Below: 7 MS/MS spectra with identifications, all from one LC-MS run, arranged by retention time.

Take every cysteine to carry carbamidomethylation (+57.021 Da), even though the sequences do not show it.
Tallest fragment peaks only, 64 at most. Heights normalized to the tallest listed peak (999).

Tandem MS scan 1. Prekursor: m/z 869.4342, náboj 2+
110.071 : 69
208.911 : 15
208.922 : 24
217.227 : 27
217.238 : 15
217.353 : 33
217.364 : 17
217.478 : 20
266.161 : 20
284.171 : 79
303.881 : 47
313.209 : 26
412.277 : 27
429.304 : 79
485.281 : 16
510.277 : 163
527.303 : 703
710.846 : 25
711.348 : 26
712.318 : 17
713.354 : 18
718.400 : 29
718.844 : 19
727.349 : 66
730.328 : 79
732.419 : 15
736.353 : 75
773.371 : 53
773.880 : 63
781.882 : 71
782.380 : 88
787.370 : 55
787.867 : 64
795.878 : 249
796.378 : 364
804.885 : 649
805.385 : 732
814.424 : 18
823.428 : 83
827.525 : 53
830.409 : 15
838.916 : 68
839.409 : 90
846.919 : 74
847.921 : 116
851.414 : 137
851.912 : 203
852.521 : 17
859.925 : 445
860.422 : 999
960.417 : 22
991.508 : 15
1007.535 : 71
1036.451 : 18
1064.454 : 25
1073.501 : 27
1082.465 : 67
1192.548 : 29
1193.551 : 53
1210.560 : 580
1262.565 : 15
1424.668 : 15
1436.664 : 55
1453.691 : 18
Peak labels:
y2 +HK: 284.171
y6: 730.328
y8 +TE: 960.417
y9 +L: 1073.501
y10 +H: 1210.560
b2 +RR: 313.209
b3 +V: 412.277
b4 +D: 527.303
b8: 1007.535
b12: 1453.691
b12++: 727.349
b13++ +H: 795.878
y2-H2O: 266.161
y6-H2O: 712.318
y10-H2O: 1192.548
y13-H2O++: 781.882
b4-NH3: 510.277
b12-NH3: 1436.664
b13-NH3++: 787.370
p-H2O++: 859.925
p-NH3++: 860.422
imm H: 110.071
y13-H2O++ isotope: 782.380
b13-NH3++ isotope: 787.867
b13++ isotope: 796.378
y10-H2O isotope: 1193.551
Peptide matches:
* RRVDHLTEQCSAHK with an M+1 precursor	confident
Elemental formula: C70H117N27O23S; Calculated monoisotopic mass: 1735.8536 Da; Bonds covered: 8 of 13; From protein: Coiled-coil domain-containing protein 141 (CCDC141, Q6ZP82)

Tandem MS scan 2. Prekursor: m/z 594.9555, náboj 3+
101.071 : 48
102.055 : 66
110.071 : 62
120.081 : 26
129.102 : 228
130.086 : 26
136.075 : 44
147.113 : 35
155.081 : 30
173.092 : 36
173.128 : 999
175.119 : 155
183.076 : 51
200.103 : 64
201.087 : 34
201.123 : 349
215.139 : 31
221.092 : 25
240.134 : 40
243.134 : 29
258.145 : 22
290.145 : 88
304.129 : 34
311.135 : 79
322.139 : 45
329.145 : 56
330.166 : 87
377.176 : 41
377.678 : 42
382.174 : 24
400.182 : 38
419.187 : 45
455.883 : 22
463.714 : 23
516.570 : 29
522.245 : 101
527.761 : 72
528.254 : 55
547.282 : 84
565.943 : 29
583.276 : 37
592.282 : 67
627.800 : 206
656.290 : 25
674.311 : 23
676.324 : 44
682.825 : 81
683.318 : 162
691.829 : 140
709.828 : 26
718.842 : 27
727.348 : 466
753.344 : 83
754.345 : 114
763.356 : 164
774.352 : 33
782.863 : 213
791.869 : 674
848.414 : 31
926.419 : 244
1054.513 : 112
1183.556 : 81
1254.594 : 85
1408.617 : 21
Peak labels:
y1 +R: 175.119
y2 +D: 290.145
y3 +E: 419.187
y4 +K: 547.282
y5 +Q[Deamidated]: 676.324
y6 +S: 763.356
y7 +Y: 926.419
y7++: 463.714
y8 +K: 1054.513
y8++: 527.761
y9 +E: 1183.556
y9++: 592.282
y10 +A: 1254.594
y10++: 627.800
y11++ +Q: 691.829
y12++ +A: 727.348
y13++ +E: 791.869
y14++ +L: 848.414
y14+++: 565.943
b2 +SL: 201.123
b3 +E: 330.166
y11-NH3++: 683.318
y13-H2O++: 782.863
b6-NH3: 583.276
a2: 173.128
EA-CO internal: 173.092
EA-H2O internal: 183.076
AQ internal: 200.103
EA internal: 201.087
LE-CO internal: 215.139
EK-H2O internal: 240.134
LE internal: 243.134
EK internal: 258.145
EAQ-H2O internal: 311.135
EAQ internal: 329.145
EAQA internal: 400.182
imm Q: 101.071
imm E: 102.055
imm Y: 136.075
Peptide matches:
* SLEAQAEKYSQ[Deamidated]KEDR	confident
Elemental formula: C74H119N21O30; Calculated monoisotopic mass: 1781.8432 Da; Bonds covered: 14 of 14; From protein: Tropomyosin alpha-1 chain (TPM1, P09493)

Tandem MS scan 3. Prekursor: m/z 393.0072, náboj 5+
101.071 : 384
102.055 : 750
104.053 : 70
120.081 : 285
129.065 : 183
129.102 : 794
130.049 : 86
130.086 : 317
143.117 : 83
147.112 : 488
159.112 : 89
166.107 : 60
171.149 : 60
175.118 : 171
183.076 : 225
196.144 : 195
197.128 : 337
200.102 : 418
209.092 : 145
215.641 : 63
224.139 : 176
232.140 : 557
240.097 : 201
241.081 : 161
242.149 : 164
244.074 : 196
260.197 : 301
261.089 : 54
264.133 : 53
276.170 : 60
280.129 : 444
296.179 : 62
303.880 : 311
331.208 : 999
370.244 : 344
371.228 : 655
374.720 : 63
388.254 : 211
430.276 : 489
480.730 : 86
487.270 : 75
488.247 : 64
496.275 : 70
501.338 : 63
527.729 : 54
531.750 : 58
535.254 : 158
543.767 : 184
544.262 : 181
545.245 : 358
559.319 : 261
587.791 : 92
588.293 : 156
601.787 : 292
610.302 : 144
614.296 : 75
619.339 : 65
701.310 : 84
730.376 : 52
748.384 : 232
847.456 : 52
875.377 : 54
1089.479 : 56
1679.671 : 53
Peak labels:
y1 +K: 147.112
y2 +L: 260.197
y3 +Q: 388.254
y4 +I: 501.338
b2 +AQ: 200.102
b6: 701.310
b8++ +KM: 480.730
b9 +E: 1089.479
b9++: 545.245
b10++ +I: 601.787
y1-H2O: 129.102
y1-NH3: 130.086
y3-H2O: 370.244
y3-NH3: 371.228
b2-NH3: 183.076
imm Q: 101.071
imm E: 102.055
imm M: 104.053
Peptide matches:
* AQKDEEKMEIQEIQLK with an M+1 precursor	confident
Elemental formula: C83H142N22O30S; Calculated monoisotopic mass: 1958.9983 Da; Bonds covered: 9 of 15; From protein: Tropomyosin alpha-1 chain (TPM1, P09493)

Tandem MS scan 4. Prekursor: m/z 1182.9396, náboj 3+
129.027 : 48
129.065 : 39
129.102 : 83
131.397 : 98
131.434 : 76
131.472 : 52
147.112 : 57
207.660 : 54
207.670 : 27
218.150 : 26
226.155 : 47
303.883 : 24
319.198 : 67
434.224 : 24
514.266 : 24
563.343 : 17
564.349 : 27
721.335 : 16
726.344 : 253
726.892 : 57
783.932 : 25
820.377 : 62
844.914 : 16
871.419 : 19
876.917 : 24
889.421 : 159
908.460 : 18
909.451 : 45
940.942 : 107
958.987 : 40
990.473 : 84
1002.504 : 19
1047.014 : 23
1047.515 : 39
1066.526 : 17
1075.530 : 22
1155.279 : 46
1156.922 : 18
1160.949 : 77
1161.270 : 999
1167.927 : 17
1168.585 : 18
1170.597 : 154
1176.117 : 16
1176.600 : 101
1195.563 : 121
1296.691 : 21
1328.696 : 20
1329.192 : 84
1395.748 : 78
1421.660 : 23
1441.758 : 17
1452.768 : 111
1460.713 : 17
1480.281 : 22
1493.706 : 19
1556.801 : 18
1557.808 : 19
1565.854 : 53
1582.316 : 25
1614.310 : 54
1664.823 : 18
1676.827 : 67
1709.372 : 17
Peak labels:
y1 +K: 147.112
y2 +A: 218.150
y3 +T: 319.198
y4 +D: 434.224
y7 +GTE: 721.335
y9 +PA: 889.421
y10 +L: 1002.504
y12 +PA: 1170.597
y14 +PK: 1395.748
y15 +G: 1452.768
y15++: 726.892
y16 +L: 1565.854
b5: 563.343
b8 +SEE: 908.460
b10 +GT: 1066.526
b11 +E: 1195.563
b13 +PE: 1421.660
b15++ +AM[Oxidation]: 820.377
b16++ +L: 876.917
b17++ +Q: 940.942
b18++ +V: 990.473
b19++ +L: 1047.014
b20++ +G: 1075.530
b25++: 1328.696
y1-H2O: 129.102
y9-H2O: 871.419
p-NH3+++: 1176.600
b5 isotope: 564.349
b19++ isotope: 1047.515
b25++ isotope: 1329.192
Peptide matches:
* ARVHVSEEGTEPEAM[Oxidation]LQVLGPKPALPAGTEDTAK with an M+2 precursor	confident
Elemental formula: C152H250N42O53S; Calculated monoisotopic mass: 3543.7879 Da; Bonds covered: 19 of 33; From protein: Gelsolin (GSN, P06396)

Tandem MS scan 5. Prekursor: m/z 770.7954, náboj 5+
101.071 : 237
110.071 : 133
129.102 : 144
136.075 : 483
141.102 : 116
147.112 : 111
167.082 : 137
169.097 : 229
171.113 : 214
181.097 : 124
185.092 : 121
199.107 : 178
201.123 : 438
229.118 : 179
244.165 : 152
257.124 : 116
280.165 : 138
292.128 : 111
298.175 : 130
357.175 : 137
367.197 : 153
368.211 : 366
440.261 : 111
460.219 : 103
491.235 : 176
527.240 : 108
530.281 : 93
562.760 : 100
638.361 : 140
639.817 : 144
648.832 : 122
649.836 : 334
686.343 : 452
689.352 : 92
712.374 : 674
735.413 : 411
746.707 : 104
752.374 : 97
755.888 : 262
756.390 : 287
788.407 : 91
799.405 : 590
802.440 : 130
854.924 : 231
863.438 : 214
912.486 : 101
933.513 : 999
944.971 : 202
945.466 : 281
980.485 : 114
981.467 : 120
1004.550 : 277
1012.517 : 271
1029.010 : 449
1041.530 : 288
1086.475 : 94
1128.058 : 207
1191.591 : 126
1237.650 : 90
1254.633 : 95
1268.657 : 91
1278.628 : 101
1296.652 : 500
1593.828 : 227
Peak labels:
y4: 440.261
y6 +PT: 638.361
y7 +P: 735.413
y7++: 368.211
y9 +PT: 933.513
y10 +A: 1004.550
y15++: 712.374
y16++ +S: 755.888
y17++ +S: 799.405
y18++ +Q: 863.438
y19++ +Y: 944.971
y20++ +A: 980.485
y21++ +P: 1029.010
y21+++: 686.343
y23++ +PT: 1128.058
y23+++: 752.374
b2 +DL: 229.118
b3 +Q: 357.175
b7: 756.390
b8 +R: 912.486
b9 +E: 1041.530
b12 +PSA: 1296.652
b12++: 648.832
b15 +PSI: 1593.828
y13-H2O: 1237.650
y18-NH3++: 854.924
b12-H2O++: 639.817
b15-H2O++: 788.407
a2: 201.123
a12: 1268.657
AP-CO internal: 141.102
PS-H2O internal: 167.082
AP internal: 169.097
PT-CO internal: 171.113
PT-H2O internal: 181.097
PS internal: 185.092
PT internal: 199.107
QQ internal: 257.124
PSI-H2O internal: 280.165
YQ internal: 292.128
PSI internal: 298.175
PTPA internal: 367.197
PAYQ internal: 460.219
PAGGHA internal: 491.235
imm Q: 101.071
imm H: 110.071
imm Y: 136.075
y19++ isotope: 945.466
Peptide matches:
* DLQQSIAREPSAPSIPTPAYQSSPAGGHAPTPPTPAPR with an M+2 precursor	confident
Elemental formula: C168H263N49O55; Calculated monoisotopic mass: 3846.9289 Da; Bonds covered: 19 of 37; From protein: Programmed cell death 6-interacting protein (PDCD6IP, Q8WUM4)

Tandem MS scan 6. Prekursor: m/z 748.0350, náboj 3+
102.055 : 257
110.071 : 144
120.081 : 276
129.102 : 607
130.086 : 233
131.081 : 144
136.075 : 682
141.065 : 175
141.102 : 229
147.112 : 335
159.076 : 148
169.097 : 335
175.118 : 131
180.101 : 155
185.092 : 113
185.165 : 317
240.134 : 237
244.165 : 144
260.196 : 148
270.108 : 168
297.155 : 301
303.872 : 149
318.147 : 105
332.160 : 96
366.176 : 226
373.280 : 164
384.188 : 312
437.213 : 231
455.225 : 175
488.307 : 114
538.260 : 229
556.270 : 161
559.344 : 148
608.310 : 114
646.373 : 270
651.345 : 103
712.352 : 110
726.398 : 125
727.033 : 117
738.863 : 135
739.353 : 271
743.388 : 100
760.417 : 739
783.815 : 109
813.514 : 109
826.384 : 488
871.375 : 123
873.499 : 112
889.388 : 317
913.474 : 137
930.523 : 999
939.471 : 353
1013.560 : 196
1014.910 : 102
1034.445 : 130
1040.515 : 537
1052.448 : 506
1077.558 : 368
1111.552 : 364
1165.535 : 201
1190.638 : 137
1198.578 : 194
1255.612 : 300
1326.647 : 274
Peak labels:
y1 +K: 147.112
y2 +L: 260.196
y3 +L: 373.280
y4 +D: 488.307
y5 +A: 559.344
y6 +S: 646.373
y7 +N: 760.417
y8 +L: 873.499
y9 +G: 930.523
y10 +M[Oxidation]: 1077.558
y11 +L: 1190.638
y17++: 913.474
b2 +GT: 159.076
b9: 889.388
b10 +Y: 1052.448
b11 +L: 1165.535
y1-H2O: 129.102
y1-NH3: 130.086
y7-NH3: 743.388
y10-CH4SO: 1013.560
b2-H2O: 141.065
b3-H2O: 270.108
b9-H2O: 871.375
b10-H2O: 1034.445
a2: 131.081
LM[Oxidation]G internal: 318.147
imm E: 102.055
imm Y: 136.075
Peptide matches:
* GTEEADKSAYLM[Oxidation]GLNSADLLK	confident
Elemental formula: C95H156N24O36S; Calculated monoisotopic mass: 2241.0835 Da; Bonds covered: 14 of 20; From protein: Myosin-7 (MYH7, P12883)

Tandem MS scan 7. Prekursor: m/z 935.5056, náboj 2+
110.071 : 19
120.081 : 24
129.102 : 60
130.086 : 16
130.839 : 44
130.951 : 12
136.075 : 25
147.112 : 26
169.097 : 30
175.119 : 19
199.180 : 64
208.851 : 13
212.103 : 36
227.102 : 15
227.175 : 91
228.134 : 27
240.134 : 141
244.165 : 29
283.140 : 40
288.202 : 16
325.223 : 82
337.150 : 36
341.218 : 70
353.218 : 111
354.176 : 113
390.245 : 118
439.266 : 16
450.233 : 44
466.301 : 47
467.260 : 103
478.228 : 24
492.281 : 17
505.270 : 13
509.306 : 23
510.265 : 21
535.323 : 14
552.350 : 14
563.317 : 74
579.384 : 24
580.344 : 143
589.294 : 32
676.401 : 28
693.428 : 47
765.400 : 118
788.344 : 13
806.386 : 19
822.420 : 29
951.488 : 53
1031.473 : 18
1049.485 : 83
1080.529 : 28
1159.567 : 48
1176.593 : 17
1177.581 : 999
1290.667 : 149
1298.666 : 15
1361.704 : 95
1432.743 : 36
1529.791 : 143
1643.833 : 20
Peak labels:
y1 +K: 147.112
y3 +SR: 390.245
y4 +D: 505.270
y8: 951.488
y9 +E: 1080.529
y10 +P: 1177.581
y10++: 589.294
y11 +I: 1290.667
y12 +A: 1361.704
y13 +A: 1432.743
y14 +P: 1529.791
y14++: 765.400
y15 +N: 1643.833
y15++: 822.420
b2 +IL: 227.175
b3 +N: 341.218
b5 +PA: 509.306
b6 +A: 580.344
b7 +I: 693.428
y1-H2O: 129.102
y1-NH3: 130.086
y10-H2O: 1159.567
b5-NH3: 492.281
b6-NH3: 563.317
b7-NH3: 676.401
a2: 199.180
a6: 552.350
PA internal: 169.097
NP internal: 212.103
PE internal: 227.102
LN internal: 228.134
PAA internal: 240.134
NPA internal: 283.140
PAAI internal: 353.218
NPAA internal: 354.176
imm F: 120.081
Peptide matches:
* ILNPAAIPEGQ[Deamidated]FIDSRK	fairly confident
Elemental formula: C84H136N22O26; Calculated monoisotopic mass: 1868.9996 Da; Bonds covered: 11 of 16; From protein: Myosin-7 (MYH7, P12883)

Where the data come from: The sample under study is from Homo sapiens. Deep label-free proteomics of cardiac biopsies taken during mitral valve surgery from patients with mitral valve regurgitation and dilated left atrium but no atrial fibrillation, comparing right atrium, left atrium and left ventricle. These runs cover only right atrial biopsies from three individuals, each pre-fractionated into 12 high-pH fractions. The sample: material: right atrium biopsy; clinical group: mitral valve regurgitation; fraction: 8. The sample was digested using trypsin. The measurements used Q Exactive as the mass spectrometer and HCD for fragmentation.